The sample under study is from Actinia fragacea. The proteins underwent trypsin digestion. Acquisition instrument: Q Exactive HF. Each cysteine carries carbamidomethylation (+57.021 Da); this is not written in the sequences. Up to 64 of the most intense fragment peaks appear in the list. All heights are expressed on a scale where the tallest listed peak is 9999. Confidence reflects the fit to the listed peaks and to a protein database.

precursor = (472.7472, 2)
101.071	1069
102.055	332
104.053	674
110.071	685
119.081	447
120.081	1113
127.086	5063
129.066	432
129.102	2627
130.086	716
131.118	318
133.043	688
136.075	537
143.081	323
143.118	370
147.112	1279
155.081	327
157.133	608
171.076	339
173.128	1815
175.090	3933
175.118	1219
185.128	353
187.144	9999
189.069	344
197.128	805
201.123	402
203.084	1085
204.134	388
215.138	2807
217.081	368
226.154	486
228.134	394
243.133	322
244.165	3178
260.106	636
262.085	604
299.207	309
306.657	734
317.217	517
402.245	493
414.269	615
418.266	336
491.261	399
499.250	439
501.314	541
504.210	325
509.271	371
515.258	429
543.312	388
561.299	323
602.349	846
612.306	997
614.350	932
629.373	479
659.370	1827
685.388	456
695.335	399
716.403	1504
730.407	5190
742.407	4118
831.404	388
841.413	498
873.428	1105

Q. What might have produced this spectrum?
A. AMGAAEGLPK - 99%

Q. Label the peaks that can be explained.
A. 102.055 is imm E | 104.053 is imm M | 129.102 is y1-18 | 130.086 is y1-17 | 147.112 is y1 | 175.090 is a2 | 203.084 is b2 | 226.154 is y2-18 | 244.165 is y2 | 260.106 is b3 | 414.269 is y4 | 543.312 is y5 | 614.350 is y6 | 685.388 is y7 | 742.407 is y8

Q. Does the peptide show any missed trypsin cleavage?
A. The peptide contains none.